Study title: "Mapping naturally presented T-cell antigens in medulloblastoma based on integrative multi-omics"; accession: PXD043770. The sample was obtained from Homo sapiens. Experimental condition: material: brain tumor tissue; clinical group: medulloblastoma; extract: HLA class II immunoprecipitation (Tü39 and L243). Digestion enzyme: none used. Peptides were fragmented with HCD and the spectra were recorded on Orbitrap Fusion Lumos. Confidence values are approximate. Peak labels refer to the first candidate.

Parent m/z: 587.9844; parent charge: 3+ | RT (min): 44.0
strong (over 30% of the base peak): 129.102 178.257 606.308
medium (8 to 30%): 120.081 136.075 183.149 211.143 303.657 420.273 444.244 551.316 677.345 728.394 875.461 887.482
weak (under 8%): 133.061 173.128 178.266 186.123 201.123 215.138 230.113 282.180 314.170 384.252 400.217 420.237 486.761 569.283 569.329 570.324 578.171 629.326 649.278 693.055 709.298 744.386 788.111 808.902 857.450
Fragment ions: [(606.308, "y6"), (303.657, "y6²⁺"), (677.345, "y7 +A"), (887.482, "y9 +PL"), (444.244, "y9²⁺"), (629.326, "b7"), (728.394, "b8 +V"), (875.461, "b9 +F"), (486.761, "b10²⁺ +P"), (857.450, "b9-H2O"), (282.180, "int(PLA)"), (400.217, "int(PSSK)"), (120.081, "imm(F)")]
Proposed peptide: ASTKGPSVFPLAPSSKST
ID confidence: 90%
Modifications: none; Chemical formula: C78H128N20O26; Monoisotopic mass: 1760.9309 Da; Precursor error: +0.3 ppm; Explained intensity: 37%; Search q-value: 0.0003; Order taken from the database: A1-S7, P13-T18